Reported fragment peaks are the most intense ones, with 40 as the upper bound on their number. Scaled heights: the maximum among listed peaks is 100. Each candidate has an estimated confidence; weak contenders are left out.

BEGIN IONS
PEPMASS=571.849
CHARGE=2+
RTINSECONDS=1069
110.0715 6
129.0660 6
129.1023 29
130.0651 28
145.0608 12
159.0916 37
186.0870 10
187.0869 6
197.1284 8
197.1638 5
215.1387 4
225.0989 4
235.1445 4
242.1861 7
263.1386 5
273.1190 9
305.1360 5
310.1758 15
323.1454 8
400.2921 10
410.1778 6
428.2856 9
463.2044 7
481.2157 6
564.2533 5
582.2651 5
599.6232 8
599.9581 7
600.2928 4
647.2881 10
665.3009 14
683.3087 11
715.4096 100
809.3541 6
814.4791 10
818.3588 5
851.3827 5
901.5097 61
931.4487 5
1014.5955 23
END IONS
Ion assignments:
mz,ion
242.1861,b2+
400.2921,a4+
428.2856,b4+
715.4096,y7+
814.4791,y8+
901.5097,y9+
1014.5955,y10+
Candidates:
1. KLSVPASVVSR, 90%
Modified residues: none; Formula: C50H91N15O15; Theoretical neutral mass: 1141.6819 Da; Bond coverage: 4 of 10; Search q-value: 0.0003; Taxon: Mus musculus

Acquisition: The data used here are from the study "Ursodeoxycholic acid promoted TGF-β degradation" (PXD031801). Sample: Mus musculus. Sample details: strain: HEK293T; material: immunoprecipitate from cells. Digestion protease: trypsin. Instrument used: Orbitrap Fusion Lumos. Fragmentation used: HCD.